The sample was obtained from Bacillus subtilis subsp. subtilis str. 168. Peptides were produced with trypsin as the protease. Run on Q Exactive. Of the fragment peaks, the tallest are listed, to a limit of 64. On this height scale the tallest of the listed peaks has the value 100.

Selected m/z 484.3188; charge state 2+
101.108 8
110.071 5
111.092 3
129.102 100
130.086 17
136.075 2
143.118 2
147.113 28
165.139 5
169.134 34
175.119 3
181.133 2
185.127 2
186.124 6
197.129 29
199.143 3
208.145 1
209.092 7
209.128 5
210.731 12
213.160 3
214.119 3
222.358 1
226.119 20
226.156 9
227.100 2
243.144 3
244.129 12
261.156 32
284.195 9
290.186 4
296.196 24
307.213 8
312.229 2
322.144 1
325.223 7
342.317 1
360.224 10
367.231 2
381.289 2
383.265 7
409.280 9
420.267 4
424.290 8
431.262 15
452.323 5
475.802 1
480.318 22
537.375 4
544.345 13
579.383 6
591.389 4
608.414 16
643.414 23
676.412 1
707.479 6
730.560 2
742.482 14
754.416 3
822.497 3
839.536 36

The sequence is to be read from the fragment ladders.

Since the precursor at m/z 484.3188 has charge 2+, its neutral mass is 966.623 Da.

The y series is read from the C-terminus and starts from water plus a proton (19.018):
y1 147.113: +128.095 = K
y2 261.156: +114.043 = N
y3 360.224: +99.068 = V
y4 431.262: +71.038 = A
y5 544.345: +113.083 = L/I
y6 643.414: +99.069 = V
y7 742.482: +99.068 = V
y8 839.536: +97.054 = P
From the last y ion to the whole peptide (MH+): 128.09 = K

b series, N-terminal end first, starting from the mass of a proton (1.007):
b2 226.156: +225.149 = a gap that fits K + P (order open)
b3 325.223: +99.067 = V
b4 424.290: +99.067 = V
b5 537.375: +113.085 = L/I
b6 608.414: +71.039 = A
b7 707.479: +99.065 = V
Mass difference, last b ion to MH+ minus H2O: 242.14 = a gap that fits E + L/I, or K + N (order open)

Answer: the peptide is KPVVLAVNK, with calculated mass 966.623 Da. Caveat: nothing in these steps tells L from I.

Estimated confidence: very high, 99%
Labelled peaks: 101.108 [a1], 129.102 [y1-H2O], 130.086 [y1-NH3], 147.113 [y1], 169.134 [int PV-CO], 185.127 [int LA], 186.124 [int VN-CO], 197.129 [int PV], 199.143 [int VV], 208.145 [b2-H2O], 209.128 [b2-NH3], 213.160 [int VL], 214.119 [int VN], 226.156 [b2], 243.144 [y2-H2O], 244.129 [y2-NH3], 261.156 [y2], 284.195 [int VLA], 296.196 [b6-NH3^2+], 307.213 [b3-H2O], 312.229 [int VVL], 325.223 [b3], 360.224 [y3], 383.265 [int VVLA], 409.280 [int PVVL], 420.267 [y8^2+], 424.290 [b4], 431.262 [y4], 475.802 [precursor-NH3^2+], 480.318 [int PVVLA], 537.375 [b5], 544.345 [y5], 579.383 [int PVVLAV], 591.389 [b6-NH3], 608.414 [b6], 643.414 [y6], 707.479 [b7], 742.482 [y7], 839.536 [y8]